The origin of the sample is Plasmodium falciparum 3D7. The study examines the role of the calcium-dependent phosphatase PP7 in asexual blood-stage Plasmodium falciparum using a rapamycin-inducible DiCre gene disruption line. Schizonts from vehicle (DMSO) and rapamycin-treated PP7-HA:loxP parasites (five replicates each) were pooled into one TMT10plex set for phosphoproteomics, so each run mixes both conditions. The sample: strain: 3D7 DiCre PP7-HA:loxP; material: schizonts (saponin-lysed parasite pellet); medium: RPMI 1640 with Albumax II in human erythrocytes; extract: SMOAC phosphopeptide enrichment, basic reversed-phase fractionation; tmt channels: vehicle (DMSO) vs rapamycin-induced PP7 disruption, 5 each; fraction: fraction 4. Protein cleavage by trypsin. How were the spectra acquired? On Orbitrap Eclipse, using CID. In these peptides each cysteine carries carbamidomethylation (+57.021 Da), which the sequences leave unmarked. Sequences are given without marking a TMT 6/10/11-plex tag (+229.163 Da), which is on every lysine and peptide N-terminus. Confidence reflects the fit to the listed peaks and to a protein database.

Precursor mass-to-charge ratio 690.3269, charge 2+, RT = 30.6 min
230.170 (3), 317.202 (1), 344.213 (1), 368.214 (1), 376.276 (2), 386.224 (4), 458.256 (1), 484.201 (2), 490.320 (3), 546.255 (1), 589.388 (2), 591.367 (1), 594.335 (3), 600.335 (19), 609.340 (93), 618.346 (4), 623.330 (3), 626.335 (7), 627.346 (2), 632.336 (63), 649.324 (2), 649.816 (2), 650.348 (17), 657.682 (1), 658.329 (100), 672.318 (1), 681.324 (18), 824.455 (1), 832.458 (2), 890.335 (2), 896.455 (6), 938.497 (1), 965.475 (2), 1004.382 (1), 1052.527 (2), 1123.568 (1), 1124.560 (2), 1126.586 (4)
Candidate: SS(ph)CM(ox)VNK
Probability correct: 90%
Other contenders: none
PTMs: phosphorylation on S2 and oxidation on M4; Elemental formula: C47[13C]8H97N12[15N]2O20PS2; Calculated mass: 1378.6392 Da; Protein's organism: Plasmodium falciparum
Annotated peaks:
230.170 3 whole tag
317.202 1 b1
344.213 1 n/a
368.214 1 n/a
376.276 2 y1
386.224 4 b2-H3PO4
458.256 1 n/a
484.201 2 b2
490.320 3 y2
546.255 1 b3-H3PO4
589.388 2 y3
591.367 1 n/a
594.335 3 n/a
600.335 19 n/a
609.340 93 n/a
618.346 4 n/a
623.330 3 n/a
626.335 7 n/a
627.346 2 n/a
632.336 63 n/a
649.324 2 n/a
649.816 2 n/a
650.348 17 n/a
657.682 1 n/a
658.329 100 prec-CH4SO 2+
672.318 1 n/a
681.324 18 prec-H2O 2+
824.455 1 n/a
832.458 2 y5-CH4SO
890.335 2 b5
896.455 6 y5
938.497 1 n/a
965.475 2 y6-H3PO4
1004.382 1 b6
1052.527 2 n/a
1123.568 1 n/a
1124.560 2 n/a
1126.586 4 n/a